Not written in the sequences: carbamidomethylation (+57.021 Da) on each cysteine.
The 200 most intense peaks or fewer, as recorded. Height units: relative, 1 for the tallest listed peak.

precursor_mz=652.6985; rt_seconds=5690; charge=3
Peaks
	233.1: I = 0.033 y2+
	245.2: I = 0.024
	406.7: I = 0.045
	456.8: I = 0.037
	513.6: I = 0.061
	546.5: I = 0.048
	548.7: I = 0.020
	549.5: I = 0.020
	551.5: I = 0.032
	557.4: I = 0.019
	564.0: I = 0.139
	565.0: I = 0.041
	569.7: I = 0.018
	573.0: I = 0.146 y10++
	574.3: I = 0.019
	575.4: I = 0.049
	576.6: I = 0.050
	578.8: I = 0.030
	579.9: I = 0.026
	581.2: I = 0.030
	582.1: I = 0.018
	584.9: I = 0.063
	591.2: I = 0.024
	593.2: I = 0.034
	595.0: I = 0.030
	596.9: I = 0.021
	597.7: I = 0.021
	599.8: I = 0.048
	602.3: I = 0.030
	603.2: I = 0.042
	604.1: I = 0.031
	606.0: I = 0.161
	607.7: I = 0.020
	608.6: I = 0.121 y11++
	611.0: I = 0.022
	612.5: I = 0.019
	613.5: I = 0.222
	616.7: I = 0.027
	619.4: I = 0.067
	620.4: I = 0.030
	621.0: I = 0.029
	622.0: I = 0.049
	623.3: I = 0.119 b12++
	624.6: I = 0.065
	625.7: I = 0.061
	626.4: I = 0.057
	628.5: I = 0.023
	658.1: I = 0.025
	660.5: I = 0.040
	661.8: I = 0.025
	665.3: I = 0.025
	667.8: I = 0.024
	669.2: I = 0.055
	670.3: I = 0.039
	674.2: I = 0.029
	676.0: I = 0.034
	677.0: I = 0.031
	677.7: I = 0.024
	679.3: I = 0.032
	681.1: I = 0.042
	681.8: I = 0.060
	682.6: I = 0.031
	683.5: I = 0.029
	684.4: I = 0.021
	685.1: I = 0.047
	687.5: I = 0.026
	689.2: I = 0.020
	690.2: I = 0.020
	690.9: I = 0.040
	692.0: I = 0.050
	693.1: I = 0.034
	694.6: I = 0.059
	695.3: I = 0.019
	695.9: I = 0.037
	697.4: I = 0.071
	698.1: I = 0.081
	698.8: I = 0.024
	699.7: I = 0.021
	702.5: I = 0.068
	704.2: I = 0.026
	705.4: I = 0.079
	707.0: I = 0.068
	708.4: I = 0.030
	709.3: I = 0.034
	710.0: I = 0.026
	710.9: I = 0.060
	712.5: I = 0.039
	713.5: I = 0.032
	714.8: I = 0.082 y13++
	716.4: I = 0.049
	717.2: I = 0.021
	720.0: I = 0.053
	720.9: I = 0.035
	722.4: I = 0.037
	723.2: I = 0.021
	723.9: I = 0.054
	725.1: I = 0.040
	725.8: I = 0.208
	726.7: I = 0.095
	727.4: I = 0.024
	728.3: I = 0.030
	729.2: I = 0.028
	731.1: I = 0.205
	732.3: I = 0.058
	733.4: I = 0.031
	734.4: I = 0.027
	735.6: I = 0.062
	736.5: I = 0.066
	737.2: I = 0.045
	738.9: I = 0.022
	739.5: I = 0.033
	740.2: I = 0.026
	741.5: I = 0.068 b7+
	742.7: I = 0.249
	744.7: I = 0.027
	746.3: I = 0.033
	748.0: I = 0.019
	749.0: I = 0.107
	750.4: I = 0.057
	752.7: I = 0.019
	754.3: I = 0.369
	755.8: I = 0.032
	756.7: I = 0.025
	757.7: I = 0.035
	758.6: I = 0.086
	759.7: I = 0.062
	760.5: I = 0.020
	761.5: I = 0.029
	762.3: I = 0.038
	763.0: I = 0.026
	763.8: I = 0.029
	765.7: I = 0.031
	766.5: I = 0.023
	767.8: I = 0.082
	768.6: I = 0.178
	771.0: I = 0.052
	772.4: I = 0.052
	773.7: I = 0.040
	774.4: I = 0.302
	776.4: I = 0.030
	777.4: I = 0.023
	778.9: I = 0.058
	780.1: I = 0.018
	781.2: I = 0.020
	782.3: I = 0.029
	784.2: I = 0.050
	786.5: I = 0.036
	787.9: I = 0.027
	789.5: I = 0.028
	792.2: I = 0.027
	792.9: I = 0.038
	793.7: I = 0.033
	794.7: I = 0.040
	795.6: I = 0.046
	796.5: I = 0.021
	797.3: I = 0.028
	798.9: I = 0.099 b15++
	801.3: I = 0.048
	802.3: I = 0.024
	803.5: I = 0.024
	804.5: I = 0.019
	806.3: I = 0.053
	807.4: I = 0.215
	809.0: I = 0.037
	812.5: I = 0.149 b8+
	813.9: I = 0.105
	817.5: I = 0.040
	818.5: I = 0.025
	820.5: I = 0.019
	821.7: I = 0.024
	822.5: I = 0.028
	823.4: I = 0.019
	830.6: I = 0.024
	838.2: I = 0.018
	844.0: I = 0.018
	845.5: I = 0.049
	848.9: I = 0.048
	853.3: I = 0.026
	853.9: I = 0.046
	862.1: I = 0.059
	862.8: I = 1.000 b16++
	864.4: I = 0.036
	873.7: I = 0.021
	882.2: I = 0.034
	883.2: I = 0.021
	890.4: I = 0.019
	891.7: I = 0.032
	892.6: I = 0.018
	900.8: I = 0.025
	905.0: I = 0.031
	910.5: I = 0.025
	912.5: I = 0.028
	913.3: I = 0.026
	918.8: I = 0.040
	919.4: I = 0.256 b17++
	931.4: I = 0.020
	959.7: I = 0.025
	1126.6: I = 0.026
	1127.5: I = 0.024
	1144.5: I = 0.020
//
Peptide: DAKTLVIAPAYTTHLQLT
ID confidence: 0.99
Mods: none
Elemental formula: C89H146N22O27
Monoisotopic mass: 1955.0728 Da
Precursor error: +0.5 ppm
Bond coverage: 7 of 17
From protein: Homocysteine synthase (met17, O13326)
Taxon: Schizosaccharomyces pombe
Precursor neutral mass: 1955.074 Da

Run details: The analysed material came from Schizosaccharomyces pombe OY26. Sample conditions: strain: oy26; material: whole cell lysate; extract: in-gel digest with AspN. Protease for the digest: Asp-N. The instrument in this experiment was LTQ Orbitrap Elite; ions were fragmented by CID. The fragment scans are low resolution (about ±0.5 m/z).